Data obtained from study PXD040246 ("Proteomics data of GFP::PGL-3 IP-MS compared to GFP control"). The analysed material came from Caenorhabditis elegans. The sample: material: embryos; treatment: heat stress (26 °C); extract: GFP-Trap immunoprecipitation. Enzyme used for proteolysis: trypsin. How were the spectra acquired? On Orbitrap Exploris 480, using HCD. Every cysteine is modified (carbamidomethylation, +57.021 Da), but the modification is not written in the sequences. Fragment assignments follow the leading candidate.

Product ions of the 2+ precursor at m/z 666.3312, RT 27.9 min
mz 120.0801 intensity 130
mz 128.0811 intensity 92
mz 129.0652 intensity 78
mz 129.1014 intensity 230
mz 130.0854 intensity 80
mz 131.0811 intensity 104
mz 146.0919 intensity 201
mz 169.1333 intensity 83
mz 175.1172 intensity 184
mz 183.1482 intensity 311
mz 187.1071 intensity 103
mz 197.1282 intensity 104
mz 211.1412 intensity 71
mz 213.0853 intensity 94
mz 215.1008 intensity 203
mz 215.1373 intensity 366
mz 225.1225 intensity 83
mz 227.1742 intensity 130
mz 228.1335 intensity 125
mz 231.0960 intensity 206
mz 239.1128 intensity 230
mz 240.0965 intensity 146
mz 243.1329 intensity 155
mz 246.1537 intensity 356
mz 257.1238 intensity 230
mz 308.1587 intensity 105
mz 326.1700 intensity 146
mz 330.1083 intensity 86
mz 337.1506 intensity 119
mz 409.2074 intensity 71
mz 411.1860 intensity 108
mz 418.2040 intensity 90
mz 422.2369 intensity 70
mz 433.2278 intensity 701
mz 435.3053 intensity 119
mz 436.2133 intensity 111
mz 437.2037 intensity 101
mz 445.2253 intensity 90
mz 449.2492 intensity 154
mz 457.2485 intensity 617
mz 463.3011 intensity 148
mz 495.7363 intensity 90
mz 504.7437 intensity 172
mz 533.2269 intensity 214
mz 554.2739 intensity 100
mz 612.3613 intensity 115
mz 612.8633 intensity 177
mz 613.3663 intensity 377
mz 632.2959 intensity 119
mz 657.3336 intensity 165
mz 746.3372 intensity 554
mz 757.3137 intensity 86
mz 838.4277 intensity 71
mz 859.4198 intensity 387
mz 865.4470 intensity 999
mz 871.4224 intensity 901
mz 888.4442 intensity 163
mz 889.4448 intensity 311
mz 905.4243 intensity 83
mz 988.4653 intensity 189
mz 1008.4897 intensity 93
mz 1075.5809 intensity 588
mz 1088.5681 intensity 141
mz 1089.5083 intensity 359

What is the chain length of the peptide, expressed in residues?
Its length is 11 residues.

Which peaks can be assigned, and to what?
175.12 y1, 418.20 y3, 533.23 y4, 632.30 y5, 746.34 y6, 859.42 y7, 988.47 y8, 1089.51 y9, 243.13 b2, 225.12 b2-H2O, 326.17 b3-H2O, 215.14 a2

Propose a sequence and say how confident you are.
  ELTEINVDNER (90%)

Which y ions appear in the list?
y1, y3, y4, y5, y6, y7, y8 and y9.

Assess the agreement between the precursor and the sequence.
Theoretical m/z = 666.3255, thus error = +8.5 ppm.